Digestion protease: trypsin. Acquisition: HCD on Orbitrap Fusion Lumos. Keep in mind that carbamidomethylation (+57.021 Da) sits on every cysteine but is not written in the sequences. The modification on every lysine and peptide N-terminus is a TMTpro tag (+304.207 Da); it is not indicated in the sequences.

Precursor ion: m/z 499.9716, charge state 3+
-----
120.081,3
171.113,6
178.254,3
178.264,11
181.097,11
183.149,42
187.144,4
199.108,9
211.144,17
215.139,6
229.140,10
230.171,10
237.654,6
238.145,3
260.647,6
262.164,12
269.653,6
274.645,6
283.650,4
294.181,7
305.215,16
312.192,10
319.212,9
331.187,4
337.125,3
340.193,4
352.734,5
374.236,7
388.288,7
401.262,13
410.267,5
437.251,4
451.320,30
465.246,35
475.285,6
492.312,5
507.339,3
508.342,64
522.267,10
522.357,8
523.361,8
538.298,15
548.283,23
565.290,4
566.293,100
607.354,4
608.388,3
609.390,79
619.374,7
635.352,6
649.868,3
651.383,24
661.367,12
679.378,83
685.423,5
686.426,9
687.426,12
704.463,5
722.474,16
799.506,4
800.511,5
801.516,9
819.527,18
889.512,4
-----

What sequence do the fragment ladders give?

The precursor appears at m/z 499.9716 with charge 3+; its neutral mass is 1496.893 Da.

In the y series, reading runs from the C-terminus and begins at water plus a proton (19.018):
y1 451.320: +432.302 = K(+304.21)
y2 508.342: +57.022 = G
y3 609.390: +101.048 = T
y4 722.474: +113.084 = L/I
y5 819.527: +97.053 = P
What remains between the final y ion and the whole peptide (MH+)? 678.37 = an unresolved gap

The b ions, taken from the N-terminus, build up from a proton (1.007):
b1 465.246: +464.239 = C(+57.02) with the terminal +304.21
b2 566.293: +101.047 = T
b3 679.378: +113.085 = L/I
b5 889.512: +210.134 = a mass that would fit L/I + P
Taking water and the last b ion from MH+ leaves 590.38 = an unresolved gap

The spectrum matches CTLPLTGK, whose calculated mass is 1496.888 Da. The steps do not tell L from I, so the letters chosen there are not shown by the ladders.

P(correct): 99%
Matched peaks:
183.149,int LP-CO
187.144,int TL-CO
211.144,int LP
215.139,int TL
294.181,int TLP-H2O
305.215,tag ion
312.192,int TLP
352.734,y(4)-H2O^2+
401.262,y(5)-H2O^2+
410.267,y(5)^2+
437.251,a(1)
451.320,y(1)
465.246,b(1)
508.342,y(2)
538.298,a(2)
548.283,b(2)-H2O
566.293,b(2)
609.390,y(3)
651.383,a(3)
661.367,b(3)-H2O
679.378,b(3)
704.463,y(4)-H2O
722.474,y(4)
801.516,y(5)-H2O
819.527,y(5)
889.512,b(5)